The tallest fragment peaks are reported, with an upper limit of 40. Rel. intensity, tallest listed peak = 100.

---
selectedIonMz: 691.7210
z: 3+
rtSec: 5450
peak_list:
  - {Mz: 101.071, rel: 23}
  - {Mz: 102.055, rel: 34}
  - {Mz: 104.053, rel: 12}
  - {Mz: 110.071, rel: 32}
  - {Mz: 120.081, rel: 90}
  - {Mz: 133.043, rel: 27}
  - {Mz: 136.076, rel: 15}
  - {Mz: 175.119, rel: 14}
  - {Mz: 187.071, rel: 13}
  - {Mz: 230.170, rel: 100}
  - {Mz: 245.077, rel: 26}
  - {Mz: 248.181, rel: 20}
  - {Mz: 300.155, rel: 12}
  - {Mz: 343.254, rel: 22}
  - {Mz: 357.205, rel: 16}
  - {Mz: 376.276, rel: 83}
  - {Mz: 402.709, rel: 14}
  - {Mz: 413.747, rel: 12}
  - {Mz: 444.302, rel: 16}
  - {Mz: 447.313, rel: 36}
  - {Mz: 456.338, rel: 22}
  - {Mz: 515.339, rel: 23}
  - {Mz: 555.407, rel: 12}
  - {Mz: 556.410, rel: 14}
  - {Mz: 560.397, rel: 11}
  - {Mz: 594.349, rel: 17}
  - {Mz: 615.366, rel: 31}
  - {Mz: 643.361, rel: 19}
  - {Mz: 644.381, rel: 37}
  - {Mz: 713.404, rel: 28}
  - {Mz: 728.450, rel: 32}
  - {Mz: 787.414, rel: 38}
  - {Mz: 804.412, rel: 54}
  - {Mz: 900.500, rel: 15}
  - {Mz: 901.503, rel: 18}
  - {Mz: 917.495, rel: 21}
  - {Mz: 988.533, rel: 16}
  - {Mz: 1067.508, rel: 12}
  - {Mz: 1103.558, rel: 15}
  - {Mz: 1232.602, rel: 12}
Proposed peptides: {"[TMT6plex]-TIAEC[Carbamidomethyl]LADELIN[Ammonia-loss]AAK[TMT6plex]": "weak, 40%"}
Assigned peaks:
102.055: imm E
133.043: imm C(cam)
230.170: tag ion
300.155: int. LAD
376.276: y1
444.302: b2
447.313: y2
515.339: b3
615.366: y4
644.381: b4
728.450: y5
804.412: b5
917.495: b6
988.533: b7
1103.558: b8
1232.602: b9

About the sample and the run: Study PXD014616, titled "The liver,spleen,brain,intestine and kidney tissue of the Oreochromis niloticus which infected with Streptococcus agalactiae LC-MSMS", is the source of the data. The origin of the sample is Oreochromis niloticus niloticus. The sample: fraction: 10. The protein sample was treated with trypsin for digestion. Spectra were recorded on Q Exactive using HCD fragmentation.